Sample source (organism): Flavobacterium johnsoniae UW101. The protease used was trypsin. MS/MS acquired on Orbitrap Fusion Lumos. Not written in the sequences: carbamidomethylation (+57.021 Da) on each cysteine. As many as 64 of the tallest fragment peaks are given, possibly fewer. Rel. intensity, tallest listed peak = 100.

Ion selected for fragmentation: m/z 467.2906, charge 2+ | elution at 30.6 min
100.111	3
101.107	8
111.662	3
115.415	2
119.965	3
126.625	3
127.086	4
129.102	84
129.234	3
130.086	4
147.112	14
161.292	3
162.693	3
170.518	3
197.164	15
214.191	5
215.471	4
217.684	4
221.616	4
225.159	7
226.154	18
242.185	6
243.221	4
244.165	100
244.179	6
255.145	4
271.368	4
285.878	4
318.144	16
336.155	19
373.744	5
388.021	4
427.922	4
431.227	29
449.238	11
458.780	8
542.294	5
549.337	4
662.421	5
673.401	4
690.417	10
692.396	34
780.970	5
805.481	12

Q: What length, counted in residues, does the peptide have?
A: The peptide is 8 residues long.

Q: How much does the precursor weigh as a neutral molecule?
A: (m/z − 1.00728) × 2 = 932.567 Da.

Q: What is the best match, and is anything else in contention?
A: KISFTIPK - firm

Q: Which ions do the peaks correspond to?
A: y2 (244.165), y1-H2O (129.102), y6 (692.396), int SFT (336.155), y2-H2O (226.154), int SFT-H2O (318.144), y1 (147.112), y7 (805.481), int ISFT (449.238), b6 (690.417), parent-NH3++ (458.780), a1 (101.107), b2-NH3 (225.159), b2 (242.185), a2 (214.191), a6 (662.421), y1-NH3 (130.086)

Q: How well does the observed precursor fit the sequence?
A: The m/z should be 467.2920 in theory, so the error is -3.1 ppm.

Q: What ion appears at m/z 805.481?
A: The signal at m/z 805.481 corresponds to y7, namely the last 7 residues (ISFTIPK), charge 1+.